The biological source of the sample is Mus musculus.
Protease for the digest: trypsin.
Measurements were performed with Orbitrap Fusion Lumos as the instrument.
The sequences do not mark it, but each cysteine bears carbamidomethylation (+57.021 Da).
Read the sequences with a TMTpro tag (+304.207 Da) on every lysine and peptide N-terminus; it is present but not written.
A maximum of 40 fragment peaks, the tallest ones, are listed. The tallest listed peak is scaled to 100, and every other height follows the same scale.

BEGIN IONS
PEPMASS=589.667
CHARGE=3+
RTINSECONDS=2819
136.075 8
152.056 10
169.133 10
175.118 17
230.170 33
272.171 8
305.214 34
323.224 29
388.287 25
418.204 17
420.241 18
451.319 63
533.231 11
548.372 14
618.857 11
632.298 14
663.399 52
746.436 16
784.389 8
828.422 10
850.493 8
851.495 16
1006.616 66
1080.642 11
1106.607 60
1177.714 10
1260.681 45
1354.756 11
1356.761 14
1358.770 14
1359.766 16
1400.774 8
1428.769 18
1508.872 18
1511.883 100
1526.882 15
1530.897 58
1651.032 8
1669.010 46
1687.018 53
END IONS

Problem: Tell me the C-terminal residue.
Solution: Residue: lysine (K).

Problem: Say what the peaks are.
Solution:
y1 +K: 451.319
y3 +PD: 663.399
b1 +D: 420.241
y4-98: 746.436
b4-98: 1006.616
whole tag: 305.214

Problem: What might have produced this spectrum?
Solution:
1. DAKT(ph)PDK [confident]